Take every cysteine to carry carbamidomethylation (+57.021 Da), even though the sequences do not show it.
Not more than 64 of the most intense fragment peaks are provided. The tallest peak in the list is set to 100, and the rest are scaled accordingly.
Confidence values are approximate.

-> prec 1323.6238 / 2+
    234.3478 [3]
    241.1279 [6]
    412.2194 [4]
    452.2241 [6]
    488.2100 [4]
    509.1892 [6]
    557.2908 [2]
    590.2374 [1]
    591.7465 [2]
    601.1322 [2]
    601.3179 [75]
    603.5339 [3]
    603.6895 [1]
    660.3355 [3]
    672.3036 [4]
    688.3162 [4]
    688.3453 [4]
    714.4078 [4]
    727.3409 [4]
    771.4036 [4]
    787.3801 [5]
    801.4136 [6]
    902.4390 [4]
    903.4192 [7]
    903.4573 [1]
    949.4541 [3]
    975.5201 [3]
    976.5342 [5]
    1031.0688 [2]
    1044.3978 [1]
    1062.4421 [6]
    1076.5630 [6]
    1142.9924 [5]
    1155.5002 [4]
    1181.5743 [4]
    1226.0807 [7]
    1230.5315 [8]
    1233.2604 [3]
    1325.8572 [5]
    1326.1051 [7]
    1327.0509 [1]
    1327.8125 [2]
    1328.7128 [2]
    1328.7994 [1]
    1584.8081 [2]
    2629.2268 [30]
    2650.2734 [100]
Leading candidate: ANTSNTVVDCPYFTTNFIPLEDK (high, 90%)
Modifications: only the fixed ones; Formula: C117H176N28O40S; Matched intensity: 31%; Source protein: Phosphohexomutase (Fjoh_0266, A5FNC2); Taxon: Flavobacterium johnsoniae; Measured neutral mass: 2645.233 Da; Stretches of unproven order: A1-N5, T6-V7, P11-T14, N16-F17, P19-K23
Annotated peaks: {"y5": 601.32, "y6": 714.41, "y8": 975.52, "y9": 1076.56, "y13": 1584.81, "b5": 488.21, "b7": 688.32, "b8": 787.38, "b9": 902.44, "b10": 1062.44, "a7": 660.34}

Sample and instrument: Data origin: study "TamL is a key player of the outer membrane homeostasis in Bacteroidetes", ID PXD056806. The sample material stems from Flavobacterium johnsoniae. Conditions of this sample: medium: CYE medium. Digestion enzyme: trypsin. The experiment used timsTOF Pro as its mass spectrometer.